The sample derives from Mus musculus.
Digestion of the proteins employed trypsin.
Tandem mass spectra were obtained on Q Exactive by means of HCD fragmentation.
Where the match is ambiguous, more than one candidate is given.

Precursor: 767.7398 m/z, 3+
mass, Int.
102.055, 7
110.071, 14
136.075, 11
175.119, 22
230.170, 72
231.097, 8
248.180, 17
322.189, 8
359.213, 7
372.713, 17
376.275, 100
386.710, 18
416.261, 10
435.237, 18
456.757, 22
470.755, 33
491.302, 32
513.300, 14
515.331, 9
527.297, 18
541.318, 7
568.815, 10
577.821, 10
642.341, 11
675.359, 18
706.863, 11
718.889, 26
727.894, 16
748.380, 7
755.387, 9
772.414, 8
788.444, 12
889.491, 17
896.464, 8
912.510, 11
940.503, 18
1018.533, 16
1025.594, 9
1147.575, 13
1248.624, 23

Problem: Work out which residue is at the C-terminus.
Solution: That is arginine (R).

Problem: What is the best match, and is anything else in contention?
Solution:
1. (+229.16)-ARGEEPAITEETLC(+57.02)VGLAR, probability 99%

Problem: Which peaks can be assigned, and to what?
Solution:
mz,ion
102.06,imm(E)
175.12,y(1)
230.17,cleaved tag
231.10,internal-TE
322.19,b(4) 2+
386.71,b(5) 2+
416.26,y(4)
435.24,b(6) 2+
470.76,b(7) 2+
515.33,y(5)
527.30,b(8) 2+
568.82,b(9)-H2O 2+
577.82,b(9) 2+
642.34,b(10) 2+
675.36,y(6)
706.86,b(11) 2+
748.38,b(12)-H2O 2+
755.39,b(5)-NH3
772.41,b(5)
788.44,y(7)
889.49,y(8)
912.51,a(7)
940.50,b(7)
1018.53,y(9)
1147.58,y(10)
1248.62,y(11)

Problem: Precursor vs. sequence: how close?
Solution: From the calculated m/z, 767.7405, an error of -0.9 ppm follows.

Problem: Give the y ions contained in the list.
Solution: y1, y4, y5, y6, y7, y8, y9, y10 and y11.

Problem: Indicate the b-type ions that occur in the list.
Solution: b4, b5, b6, b7, b8, b9, b10 and b11.